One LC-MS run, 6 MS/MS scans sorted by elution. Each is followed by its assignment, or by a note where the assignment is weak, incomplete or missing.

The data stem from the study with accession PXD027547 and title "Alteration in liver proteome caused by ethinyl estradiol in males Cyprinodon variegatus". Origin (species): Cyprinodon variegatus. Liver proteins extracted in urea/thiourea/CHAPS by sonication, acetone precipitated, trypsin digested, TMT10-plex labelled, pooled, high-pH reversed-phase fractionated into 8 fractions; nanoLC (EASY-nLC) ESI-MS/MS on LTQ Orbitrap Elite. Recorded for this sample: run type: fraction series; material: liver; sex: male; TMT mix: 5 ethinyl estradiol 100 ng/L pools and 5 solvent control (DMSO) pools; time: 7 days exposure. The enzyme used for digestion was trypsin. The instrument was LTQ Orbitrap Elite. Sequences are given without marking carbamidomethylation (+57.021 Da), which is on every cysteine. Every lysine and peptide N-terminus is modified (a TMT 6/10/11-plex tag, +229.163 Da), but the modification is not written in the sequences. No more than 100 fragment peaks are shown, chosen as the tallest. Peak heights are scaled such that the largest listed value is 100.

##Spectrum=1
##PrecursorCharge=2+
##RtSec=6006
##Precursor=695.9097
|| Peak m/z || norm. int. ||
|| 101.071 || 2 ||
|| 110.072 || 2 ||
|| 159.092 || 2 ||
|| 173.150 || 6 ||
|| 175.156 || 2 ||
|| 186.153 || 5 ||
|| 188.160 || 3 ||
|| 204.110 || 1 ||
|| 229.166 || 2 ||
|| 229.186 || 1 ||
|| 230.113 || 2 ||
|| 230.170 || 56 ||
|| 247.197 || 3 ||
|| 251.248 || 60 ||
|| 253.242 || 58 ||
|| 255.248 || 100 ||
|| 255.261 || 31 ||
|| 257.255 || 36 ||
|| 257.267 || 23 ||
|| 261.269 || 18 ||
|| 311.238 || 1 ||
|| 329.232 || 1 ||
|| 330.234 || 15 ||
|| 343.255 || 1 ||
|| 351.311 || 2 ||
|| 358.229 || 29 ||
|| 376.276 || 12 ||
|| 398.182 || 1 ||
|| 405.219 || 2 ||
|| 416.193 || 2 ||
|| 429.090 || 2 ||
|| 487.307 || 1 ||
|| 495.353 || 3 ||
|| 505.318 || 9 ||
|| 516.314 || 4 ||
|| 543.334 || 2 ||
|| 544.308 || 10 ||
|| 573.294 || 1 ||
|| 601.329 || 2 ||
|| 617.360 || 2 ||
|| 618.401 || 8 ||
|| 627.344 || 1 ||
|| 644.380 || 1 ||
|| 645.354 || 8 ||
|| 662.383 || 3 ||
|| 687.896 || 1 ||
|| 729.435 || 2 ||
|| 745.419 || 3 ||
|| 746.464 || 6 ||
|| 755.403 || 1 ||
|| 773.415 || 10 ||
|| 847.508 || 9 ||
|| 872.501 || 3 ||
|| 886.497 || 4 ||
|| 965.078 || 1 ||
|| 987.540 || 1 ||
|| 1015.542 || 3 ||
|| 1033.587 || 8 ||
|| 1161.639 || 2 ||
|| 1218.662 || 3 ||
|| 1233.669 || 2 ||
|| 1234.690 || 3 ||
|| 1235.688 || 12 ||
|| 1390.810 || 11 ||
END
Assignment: QWTQLEK (confidence 99%)
Molecular formula: C58[13C]8H105N13[15N]2O17
Precursor error: +1.9 ppm
Explained intensity: 36%
Order not fixed by the main ion series: none
Fragment matches: imm Q = 101.071; imm W = 159.092; intact tag = 230.170; a1 = 330.234; b1 = 358.229; y1 = 376.276; int. WTQ-H2O = 398.182; int. WTQ = 416.193; y2-H2O = 487.307; y2 = 505.318; a2 = 516.314; b2 = 544.308; a3 = 617.360; y3 = 618.401; b3-H2O = 627.344; b3 = 645.354; y4-NH3 = 729.435; a4 = 745.419; y4 = 746.464; b4-H2O = 755.403; b4 = 773.415; y5 = 847.508; b5 = 886.497; a6 = 987.540; b6 = 1015.542; y6 = 1033.587; p = 1390.810

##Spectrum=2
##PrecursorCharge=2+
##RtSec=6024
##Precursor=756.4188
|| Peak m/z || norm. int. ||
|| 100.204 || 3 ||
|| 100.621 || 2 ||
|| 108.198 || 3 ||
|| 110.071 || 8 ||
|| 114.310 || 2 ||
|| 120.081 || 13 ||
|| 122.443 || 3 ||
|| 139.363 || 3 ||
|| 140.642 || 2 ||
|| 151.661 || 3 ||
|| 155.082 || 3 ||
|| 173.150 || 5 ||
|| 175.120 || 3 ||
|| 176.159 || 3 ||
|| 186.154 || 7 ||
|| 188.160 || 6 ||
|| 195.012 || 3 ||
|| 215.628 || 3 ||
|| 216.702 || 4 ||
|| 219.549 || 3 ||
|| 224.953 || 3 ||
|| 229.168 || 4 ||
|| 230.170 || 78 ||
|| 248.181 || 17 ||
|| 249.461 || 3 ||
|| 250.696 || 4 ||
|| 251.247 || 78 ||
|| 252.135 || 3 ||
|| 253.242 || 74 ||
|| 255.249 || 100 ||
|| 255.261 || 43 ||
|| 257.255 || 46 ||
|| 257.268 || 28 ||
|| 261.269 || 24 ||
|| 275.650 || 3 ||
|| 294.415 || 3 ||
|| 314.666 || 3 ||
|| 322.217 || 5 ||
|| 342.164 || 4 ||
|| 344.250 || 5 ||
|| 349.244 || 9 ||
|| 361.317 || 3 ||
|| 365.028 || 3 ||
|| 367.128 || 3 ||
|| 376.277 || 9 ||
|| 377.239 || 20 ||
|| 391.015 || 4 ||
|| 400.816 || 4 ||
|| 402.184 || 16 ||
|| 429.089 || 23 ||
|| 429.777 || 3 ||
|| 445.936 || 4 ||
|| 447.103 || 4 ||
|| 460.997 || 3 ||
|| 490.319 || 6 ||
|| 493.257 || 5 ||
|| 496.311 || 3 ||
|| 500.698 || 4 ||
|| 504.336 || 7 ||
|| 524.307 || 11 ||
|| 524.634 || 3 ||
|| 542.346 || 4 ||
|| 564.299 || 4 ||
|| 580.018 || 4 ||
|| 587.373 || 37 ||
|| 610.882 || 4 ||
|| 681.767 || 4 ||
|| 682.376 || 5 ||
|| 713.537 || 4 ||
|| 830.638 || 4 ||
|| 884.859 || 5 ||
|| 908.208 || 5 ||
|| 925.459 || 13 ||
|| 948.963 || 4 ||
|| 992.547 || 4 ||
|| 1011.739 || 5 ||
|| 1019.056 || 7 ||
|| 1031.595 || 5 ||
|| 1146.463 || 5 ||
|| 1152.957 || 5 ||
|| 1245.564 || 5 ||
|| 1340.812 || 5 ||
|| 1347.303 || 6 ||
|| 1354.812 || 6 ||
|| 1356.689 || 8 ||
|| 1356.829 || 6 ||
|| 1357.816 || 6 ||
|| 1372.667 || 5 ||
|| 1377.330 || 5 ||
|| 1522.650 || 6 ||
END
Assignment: FFASQDPNK (confidence 70%); or none of these (confidence 30%)
Fragment matches: imm F = 120.081; intact tag = 230.170; a1 = 349.244; y1 = 376.277; b1 = 377.239; y2 = 490.319; a2 = 496.311; b2 = 524.307; y3 = 587.373; b4 = 682.376; b6 = 925.459

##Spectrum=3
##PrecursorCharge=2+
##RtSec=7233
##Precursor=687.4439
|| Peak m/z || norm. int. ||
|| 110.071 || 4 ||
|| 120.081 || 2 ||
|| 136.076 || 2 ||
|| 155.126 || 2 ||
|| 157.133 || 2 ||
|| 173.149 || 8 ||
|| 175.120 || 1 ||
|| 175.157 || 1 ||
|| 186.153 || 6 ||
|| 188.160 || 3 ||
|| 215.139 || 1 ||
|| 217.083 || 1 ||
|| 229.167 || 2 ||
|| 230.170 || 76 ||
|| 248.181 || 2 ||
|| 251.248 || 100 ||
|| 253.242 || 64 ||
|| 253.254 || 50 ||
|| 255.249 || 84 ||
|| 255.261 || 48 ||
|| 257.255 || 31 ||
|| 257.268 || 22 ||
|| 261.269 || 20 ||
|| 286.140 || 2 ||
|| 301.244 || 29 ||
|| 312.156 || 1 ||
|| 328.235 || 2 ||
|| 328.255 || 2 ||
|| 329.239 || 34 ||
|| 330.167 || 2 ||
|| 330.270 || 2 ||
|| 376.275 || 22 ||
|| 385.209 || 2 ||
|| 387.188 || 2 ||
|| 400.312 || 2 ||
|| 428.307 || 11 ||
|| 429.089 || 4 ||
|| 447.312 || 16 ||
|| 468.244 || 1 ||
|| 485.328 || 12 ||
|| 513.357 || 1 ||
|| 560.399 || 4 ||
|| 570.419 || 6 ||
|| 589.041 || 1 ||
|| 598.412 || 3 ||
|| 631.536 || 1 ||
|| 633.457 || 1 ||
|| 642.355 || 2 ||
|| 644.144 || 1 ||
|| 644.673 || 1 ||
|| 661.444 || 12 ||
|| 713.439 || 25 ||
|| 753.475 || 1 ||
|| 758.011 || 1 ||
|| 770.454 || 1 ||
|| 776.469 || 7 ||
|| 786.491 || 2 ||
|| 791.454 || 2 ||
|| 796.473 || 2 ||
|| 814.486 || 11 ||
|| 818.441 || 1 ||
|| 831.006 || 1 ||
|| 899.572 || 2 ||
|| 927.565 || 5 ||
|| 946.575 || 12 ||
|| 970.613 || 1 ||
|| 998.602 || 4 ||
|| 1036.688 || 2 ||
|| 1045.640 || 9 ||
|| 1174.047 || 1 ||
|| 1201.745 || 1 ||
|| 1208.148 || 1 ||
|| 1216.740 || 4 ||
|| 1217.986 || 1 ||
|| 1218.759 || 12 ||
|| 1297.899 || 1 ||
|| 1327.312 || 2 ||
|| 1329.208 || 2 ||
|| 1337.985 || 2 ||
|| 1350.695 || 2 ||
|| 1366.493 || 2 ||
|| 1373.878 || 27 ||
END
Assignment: VVGLDTLAK (confidence 99%)
Molecular formula: C57[13C]8H114N12[15N]2O17
Precursor error: +2.7 ppm
Explained intensity: 40%
Order not fixed by the main ion series: none
Fragment matches: intact tag = 230.170; int. GLD = 286.140; a1 = 301.244; int. LDT-H2O = 312.156; b1 = 329.239; int. LDT = 330.167; y1 = 376.275; int. VGLD = 385.209; int. GLDT = 387.188; a2 = 400.312; b2 = 428.307; y2 = 447.312; b3 = 485.328; y3 = 560.399; a4 = 570.419; b4 = 598.412; y4 = 661.444; b5 = 713.439; y5 = 776.469; a6 = 786.491; b6-H2O = 796.473; b6 = 814.486; a7 = 899.572; b7 = 927.565; y7 = 946.575; a8 = 970.613; b8 = 998.602; y8 = 1045.640; p = 1373.878

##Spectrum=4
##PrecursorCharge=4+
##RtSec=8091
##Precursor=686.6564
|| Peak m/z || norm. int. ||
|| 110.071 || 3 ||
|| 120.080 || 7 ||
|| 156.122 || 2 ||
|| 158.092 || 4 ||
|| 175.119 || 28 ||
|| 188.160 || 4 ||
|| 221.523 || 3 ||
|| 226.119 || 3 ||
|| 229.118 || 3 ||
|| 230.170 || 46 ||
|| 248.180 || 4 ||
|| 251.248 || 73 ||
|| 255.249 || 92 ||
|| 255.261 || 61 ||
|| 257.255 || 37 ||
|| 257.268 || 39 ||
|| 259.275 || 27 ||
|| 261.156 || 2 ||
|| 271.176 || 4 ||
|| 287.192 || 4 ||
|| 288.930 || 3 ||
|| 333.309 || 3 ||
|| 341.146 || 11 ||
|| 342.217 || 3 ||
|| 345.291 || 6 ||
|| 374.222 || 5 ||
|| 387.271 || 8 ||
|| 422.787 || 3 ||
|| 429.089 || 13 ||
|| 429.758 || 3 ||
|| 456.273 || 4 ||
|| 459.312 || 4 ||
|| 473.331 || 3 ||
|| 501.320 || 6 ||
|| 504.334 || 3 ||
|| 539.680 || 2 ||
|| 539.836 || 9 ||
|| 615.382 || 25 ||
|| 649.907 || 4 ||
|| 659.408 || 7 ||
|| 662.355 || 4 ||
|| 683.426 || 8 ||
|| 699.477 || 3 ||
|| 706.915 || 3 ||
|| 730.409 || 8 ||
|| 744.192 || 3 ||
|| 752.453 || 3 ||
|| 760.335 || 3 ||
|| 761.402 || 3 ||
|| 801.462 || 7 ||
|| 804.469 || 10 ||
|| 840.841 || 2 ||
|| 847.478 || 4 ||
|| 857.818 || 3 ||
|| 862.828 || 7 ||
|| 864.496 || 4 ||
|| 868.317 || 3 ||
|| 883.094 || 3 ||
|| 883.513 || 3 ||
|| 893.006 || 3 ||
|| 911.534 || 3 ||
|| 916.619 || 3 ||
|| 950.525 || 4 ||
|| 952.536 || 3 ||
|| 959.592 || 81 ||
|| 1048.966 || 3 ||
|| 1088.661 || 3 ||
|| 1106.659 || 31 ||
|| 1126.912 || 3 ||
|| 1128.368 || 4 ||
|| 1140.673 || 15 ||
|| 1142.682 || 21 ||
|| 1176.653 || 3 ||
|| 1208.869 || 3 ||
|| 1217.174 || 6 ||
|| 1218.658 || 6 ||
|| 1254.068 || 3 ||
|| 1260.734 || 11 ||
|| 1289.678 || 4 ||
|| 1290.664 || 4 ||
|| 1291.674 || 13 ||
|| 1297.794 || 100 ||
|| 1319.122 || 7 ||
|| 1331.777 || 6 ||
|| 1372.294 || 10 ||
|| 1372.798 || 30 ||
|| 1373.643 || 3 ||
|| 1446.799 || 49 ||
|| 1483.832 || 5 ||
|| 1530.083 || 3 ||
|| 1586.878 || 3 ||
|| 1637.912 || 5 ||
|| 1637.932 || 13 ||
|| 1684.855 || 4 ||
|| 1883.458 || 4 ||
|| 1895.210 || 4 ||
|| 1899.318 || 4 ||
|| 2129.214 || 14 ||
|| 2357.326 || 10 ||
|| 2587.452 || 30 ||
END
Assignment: GSIKDFPGADPLKDVEVLR (confidence 99%)
Molecular formula: C116[13C]12H210N27[15N]3O35
Precursor error: +2.8 ppm
Explained intensity: 45%
Order not fixed by the main ion series: I3-K4, P7-G8, P11-K13, V15-E16, V17-L18
Fragment matches: imm F = 120.080; y1-NH3 = 158.092; y1 = 175.119; int. PGA = 226.119; intact tag = 230.170; y2-NH3 = 271.176; b1 = 287.192; int. PGAD = 341.146; b2 = 374.222; y3 = 387.271; b4++ = 422.787; a3 = 459.312; y5 = 615.382; int. DPLK = 683.426; y10++ = 706.915; y6 = 730.409; y14++ = 893.006; int. PLKDVE = 911.534; y15++ = 950.525; b5 = 959.592; b6-H2O = 1088.661; b6 = 1106.659; b8 = 1260.734; y9 = 1297.794; b9 = 1331.777; p++ = 1372.294; p++ M+1 = 1372.798; b10 = 1446.799; y13 = 1637.932; b14 = 2129.214; b16 = 2357.326

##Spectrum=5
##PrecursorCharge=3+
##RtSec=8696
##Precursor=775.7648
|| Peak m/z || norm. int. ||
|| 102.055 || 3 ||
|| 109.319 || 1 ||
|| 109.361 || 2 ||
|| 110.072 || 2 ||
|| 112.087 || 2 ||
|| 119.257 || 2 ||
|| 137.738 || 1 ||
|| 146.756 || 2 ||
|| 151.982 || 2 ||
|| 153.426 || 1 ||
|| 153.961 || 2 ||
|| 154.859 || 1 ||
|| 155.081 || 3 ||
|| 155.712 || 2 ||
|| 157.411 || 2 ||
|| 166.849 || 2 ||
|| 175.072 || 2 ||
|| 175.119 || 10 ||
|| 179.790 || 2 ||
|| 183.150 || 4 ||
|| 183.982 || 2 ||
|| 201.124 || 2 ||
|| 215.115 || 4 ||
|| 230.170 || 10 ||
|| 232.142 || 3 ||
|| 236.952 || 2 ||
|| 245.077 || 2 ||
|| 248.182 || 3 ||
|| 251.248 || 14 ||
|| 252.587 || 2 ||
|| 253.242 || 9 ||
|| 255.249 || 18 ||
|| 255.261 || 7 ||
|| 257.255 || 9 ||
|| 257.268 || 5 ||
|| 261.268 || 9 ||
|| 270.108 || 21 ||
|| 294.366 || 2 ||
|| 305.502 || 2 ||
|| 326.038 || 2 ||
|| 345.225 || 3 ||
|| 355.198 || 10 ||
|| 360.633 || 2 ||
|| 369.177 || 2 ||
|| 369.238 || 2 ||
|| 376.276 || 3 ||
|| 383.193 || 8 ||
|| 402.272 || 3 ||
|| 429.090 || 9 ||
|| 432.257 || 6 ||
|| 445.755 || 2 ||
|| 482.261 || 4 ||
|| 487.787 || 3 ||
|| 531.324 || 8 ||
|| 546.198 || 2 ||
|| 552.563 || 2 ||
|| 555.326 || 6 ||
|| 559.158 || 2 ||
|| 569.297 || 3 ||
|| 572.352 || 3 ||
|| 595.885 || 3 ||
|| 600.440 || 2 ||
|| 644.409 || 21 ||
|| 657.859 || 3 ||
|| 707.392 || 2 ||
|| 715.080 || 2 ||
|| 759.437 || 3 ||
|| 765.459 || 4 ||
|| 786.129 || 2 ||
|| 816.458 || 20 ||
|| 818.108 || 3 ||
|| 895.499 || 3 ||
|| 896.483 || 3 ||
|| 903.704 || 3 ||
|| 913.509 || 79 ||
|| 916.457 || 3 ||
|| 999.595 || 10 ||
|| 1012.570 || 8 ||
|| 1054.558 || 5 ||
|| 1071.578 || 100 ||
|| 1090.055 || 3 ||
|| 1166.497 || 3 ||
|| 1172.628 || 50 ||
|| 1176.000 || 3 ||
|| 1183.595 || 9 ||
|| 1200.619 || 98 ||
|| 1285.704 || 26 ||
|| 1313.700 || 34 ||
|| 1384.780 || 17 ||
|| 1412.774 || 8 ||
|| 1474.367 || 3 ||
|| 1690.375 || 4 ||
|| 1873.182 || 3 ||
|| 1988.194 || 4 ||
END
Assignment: WRPISSDELVPGDIVSIGR (confidence 99%)
Molecular formula: C101[13C]4H170N27[15N]O31
Precursor error: +1.5 ppm
Explained intensity: 74%
Order not fixed by the main ion series: W1-R2, P3-D7
Fragment matches: imm E = 102.055; imm R-NH3 = 112.087; int. PG = 155.081; int. SS = 175.072; y1 = 175.119; int. IS = 201.124; y2-NH3 = 215.115; intact tag = 230.170; y2 = 232.142; int. DE = 245.077; int. PGD = 270.108; y3 = 345.225; int. VPGD = 369.177; int. PGDI = 383.193; y4 = 432.257; int. PGDIV = 482.261; y5 = 531.324; b2-NH3 = 555.326; int. PGDIVS = 569.297; b2 = 572.352; y6 = 644.409; y7 = 759.437; b4-NH3 = 765.459; y8 = 816.458; y9-H2O = 895.499; y9-NH3 = 896.483; y9 = 913.509; y10 = 1012.570; b7-NH3 = 1054.558; b7 = 1071.578; a8 = 1172.628; b8-NH3 = 1183.595; b8 = 1200.619; a9 = 1285.704; b9 = 1313.700; a10 = 1384.780; b10 = 1412.774

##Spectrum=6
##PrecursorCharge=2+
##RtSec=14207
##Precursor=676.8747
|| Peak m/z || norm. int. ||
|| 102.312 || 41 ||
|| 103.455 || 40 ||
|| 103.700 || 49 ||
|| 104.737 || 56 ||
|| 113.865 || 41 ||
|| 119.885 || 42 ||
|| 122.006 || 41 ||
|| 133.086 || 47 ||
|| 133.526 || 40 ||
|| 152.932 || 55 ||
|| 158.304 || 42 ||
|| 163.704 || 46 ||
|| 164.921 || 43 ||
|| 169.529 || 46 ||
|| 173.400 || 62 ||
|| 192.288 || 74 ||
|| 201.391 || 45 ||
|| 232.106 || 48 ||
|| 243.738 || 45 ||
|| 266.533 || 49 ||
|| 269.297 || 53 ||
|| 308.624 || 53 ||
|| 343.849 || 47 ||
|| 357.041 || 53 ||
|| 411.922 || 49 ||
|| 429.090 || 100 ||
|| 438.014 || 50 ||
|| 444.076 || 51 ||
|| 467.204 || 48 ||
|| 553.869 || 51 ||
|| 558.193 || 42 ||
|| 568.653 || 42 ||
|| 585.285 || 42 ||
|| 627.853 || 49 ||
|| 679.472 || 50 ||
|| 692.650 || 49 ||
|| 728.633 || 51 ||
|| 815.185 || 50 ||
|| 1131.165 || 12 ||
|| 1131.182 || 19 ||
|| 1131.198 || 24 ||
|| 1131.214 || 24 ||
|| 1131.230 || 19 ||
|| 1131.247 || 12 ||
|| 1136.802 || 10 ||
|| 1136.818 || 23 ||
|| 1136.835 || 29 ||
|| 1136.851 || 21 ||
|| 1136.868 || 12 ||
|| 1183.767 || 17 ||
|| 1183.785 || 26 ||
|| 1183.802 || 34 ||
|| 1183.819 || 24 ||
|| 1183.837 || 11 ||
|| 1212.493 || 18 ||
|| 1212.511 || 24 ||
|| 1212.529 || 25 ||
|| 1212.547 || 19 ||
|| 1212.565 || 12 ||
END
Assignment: no reliable match